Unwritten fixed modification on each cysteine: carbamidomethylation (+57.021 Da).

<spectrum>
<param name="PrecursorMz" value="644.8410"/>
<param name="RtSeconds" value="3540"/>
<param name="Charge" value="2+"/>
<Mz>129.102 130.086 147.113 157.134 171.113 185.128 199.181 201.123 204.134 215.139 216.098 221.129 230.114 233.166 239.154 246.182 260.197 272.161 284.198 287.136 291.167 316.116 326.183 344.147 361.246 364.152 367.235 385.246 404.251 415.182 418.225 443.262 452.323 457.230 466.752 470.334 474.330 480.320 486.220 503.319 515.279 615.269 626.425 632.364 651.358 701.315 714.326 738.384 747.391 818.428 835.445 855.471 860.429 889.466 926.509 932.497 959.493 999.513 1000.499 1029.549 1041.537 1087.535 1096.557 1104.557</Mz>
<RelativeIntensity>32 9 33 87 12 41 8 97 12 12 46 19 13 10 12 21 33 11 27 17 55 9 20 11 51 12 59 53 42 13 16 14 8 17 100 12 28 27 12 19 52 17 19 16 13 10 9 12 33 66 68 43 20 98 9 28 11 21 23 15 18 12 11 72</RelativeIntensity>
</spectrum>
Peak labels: 147.113 y1 +K | 204.134 y2 +G | 291.167 y3 +S | 404.251 y4 +I | 503.319 y5 +V | 632.364 y6 +E | 747.391 y7 +D | 818.428 y8 +A | 889.466 y9 +A | 1104.557 y11 +SQ | 185.128 b2 +AI | 272.161 b3 +S | 129.102 y1-H2O | 130.086 y1-NH3 | 999.513 y10-H2O | 1000.499 y10-NH3 | 1087.535 y11-NH3 | 157.134 a2 | 287.136 int SQA | 316.116 int ADE | 344.147 int DEV | 415.182 int ADEV | 457.230 int DEVI
Leading candidate: AISQAADEVISGK
Estimated confidence: 0.99
Modifications: none | Chemical formula: C54H93N15O21 | Monoisotopic mass: 1287.6670 Da | Share of listed intensity explained: 41% | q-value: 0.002 | Specificity: one end was not made by the enzyme | Residues the ladder does not order: A1-I2

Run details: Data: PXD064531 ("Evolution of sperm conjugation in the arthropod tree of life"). Experimental condition: organism: Lepyronia quadrangularis; material: spermatostyles (pooled from several males); extract: SDS-PAGE gel slice, in-gel tryptic digest; fraction: gel slice 2. Digestion of the proteins employed trypsin. Acquired on Orbitrap Fusion Lumos.